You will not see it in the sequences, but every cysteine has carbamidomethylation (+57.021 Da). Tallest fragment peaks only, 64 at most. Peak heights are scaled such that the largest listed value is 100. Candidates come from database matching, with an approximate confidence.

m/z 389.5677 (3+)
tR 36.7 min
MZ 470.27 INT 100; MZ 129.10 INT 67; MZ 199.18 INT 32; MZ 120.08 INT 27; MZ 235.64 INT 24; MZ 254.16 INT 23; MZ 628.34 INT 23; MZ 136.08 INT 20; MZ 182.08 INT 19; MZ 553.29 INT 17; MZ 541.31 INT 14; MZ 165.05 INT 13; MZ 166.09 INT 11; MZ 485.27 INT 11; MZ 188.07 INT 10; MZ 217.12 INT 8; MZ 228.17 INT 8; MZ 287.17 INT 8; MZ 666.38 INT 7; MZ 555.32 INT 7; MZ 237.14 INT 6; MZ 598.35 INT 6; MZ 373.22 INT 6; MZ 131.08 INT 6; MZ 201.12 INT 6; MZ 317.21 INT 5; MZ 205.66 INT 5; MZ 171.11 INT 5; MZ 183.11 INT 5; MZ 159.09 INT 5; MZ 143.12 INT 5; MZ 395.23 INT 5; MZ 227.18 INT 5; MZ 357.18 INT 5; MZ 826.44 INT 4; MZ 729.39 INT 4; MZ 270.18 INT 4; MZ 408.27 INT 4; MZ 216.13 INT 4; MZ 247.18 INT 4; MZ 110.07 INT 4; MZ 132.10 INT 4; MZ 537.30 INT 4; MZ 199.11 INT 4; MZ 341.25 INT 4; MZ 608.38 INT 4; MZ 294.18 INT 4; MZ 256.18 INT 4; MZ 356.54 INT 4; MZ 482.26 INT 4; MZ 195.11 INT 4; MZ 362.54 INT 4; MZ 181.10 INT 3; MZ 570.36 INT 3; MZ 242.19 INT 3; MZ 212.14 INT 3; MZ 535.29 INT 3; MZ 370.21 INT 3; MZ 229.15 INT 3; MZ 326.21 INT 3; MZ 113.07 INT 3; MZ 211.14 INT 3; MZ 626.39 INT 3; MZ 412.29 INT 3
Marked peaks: 199.11 y2-H2O, 211.14 b2-NH3, 217.12 y2, 228.17 b2, 235.64 y4++, 270.18 b5++, 341.25 b3, 357.18 internal PTSA, 373.22 y3, 470.27 y4, 541.31 y5, 608.38 b6-H2O, 626.39 b6, 628.34 y6, 729.39 y7, 826.44 y8
Top candidate: VKLPTSAPRPT
Confidence: 99%
Mods: none | Intensity explained: 34% | Backbone bonds with an ion: 8 of 10 | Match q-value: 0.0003 | Organism: Homo sapiens | Specificity: one end was not made by the enzyme | Order not shown by the fragments: V1-K2, P10-T11

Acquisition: This sample is of Homo sapiens origin. The sample: material: prefrontal cortex, sarkosyl-insoluble filament extract; clinical group: FTLD-TDP type C; extract: sarkosyl-insoluble, chymotrypsin digest; fraction: 1. For digestion, chymotrypsin was used. How were the spectra acquired? On Q Exactive Plus, using HCD.